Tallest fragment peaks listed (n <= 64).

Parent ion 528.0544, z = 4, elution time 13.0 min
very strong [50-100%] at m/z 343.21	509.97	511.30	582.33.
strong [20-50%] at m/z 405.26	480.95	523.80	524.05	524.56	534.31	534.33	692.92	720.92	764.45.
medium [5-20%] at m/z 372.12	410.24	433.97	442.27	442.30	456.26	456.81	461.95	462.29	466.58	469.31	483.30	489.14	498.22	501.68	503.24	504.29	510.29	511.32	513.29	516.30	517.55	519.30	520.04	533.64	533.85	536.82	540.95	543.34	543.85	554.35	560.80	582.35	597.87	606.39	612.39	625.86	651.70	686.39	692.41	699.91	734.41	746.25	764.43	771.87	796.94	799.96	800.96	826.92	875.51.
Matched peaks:
y7^2+	442.30
y10^2+ +KEA	606.39
y12^2+ +GD	692.41
y12^3+	461.95
y13^2+ +G	720.92
y13^3+	480.95
y14^2+ +S	764.45
y14^3+	509.97
y15^2+ +A	799.96
y15^3+	533.64
y19^3+	651.70
b3 +RSV	343.21
b5 +PA	511.30
b6 +A	582.33
y8-17^2+	469.31
y10-17^2+	597.87
a5	483.30
precursor-17^4+	523.80
precursor-17^4+ isotope	524.05
Top candidate: RSVPAASGGDKEAVARRLLR
ID confidence: very likely, 90%
Other contenders: n/a
Calculated mass: 2108.1927 Da
Error: -2.0 ppm
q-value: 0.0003
Residues whose order the peaks leave open: S2-V3, P4-A5, G9-D10, K11-A13, V14-R20

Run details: Taxonomy: Mus musculus. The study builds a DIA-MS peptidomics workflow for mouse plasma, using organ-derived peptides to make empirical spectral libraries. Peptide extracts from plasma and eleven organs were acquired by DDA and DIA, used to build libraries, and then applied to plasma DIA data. The sample: material: hippocampus; extract: endogenous peptide extract. Protease digestion: not performed. The experiment used timsTOF HT as its mass spectrometer.